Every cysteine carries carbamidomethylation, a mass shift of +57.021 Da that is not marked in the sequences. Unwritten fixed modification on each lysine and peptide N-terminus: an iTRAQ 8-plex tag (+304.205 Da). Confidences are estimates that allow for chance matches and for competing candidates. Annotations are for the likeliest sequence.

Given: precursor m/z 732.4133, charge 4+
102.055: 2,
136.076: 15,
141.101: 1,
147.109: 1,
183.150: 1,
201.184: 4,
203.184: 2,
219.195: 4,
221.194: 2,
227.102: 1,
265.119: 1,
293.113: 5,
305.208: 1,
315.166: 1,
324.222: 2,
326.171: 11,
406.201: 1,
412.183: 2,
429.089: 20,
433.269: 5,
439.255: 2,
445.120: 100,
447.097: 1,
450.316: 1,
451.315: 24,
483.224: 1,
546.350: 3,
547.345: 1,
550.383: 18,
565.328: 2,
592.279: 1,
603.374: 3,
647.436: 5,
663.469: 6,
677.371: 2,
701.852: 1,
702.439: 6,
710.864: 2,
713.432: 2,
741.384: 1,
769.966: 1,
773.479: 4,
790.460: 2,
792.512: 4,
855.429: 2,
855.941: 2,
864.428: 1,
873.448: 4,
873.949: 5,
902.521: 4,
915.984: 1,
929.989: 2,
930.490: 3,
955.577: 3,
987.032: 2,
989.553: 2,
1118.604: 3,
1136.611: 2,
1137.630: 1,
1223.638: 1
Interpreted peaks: 451.315: y1, 550.383: y2, 663.469: y3, 792.512: y4, 955.577: y5, 433.269: b1, 546.350: b2, 603.374: b3, 702.439: b4, 773.479: b5, 902.521: b6, 989.553: b7, 1118.604: b8, 326.171: internal-PID, 406.201: internal-LYE, 439.255: internal-PIDL, 102.055: E immonium, 136.076: Y immonium, 305.208: tag ion, 547.345: b2 isotope
Peptide call: QLGVAESESSGAPIDLLYELVK
Confidence: secure
Modifications: only the fixed ones; Elemental formula: C117[13C]14H216N30[15N]2O42; Theoretical neutral mass: 2925.6160 Da; Explained intensity: 37%; Cleavages seen: 13 of 21; From protein: WIZ zinc finger (Wiz, A0A8I5ZPR7); Order taken from the database: S9-L17

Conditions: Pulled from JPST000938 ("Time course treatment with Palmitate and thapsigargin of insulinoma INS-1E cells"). organism=Rattus rattus. The protease here was trypsin. Acquisition: HCD on LTQ Orbitrap Velos.